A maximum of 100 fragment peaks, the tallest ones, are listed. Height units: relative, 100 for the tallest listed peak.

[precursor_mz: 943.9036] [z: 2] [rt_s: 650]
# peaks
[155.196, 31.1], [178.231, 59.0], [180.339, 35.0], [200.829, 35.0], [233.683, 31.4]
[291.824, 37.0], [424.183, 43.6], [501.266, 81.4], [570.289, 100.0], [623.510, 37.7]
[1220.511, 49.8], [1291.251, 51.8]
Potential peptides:
#1 S[Phospho]PGEAKSPGEAKS[Phospho]PGEAK (prob. 35%)
#2 S[Phospho]PGEAKS[Phospho]PGEAKSPGEAK (prob. 20%)
These differ only in where the modification sits.
Observed mass: 1885.793 Da
Annotation (best match):
424.183: b5-H3PO4
501.266: y5
570.289: y6-H3PO4
1220.511: y12-NH3

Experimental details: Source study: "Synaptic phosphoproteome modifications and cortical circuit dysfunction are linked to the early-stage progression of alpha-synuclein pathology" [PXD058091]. Organism of origin: Mus musculus. Experimental condition: strain: C57; material: sensorimotor cortex homogenate; treatment: monomeric alpha-synuclein (control); time: 3 months post-injection; extract: phosphopeptide enrichment (PolyMAC). Digestion protease: trypsin. The instrument was Orbitrap Fusion Lumos, and the fragmentation method was HCD.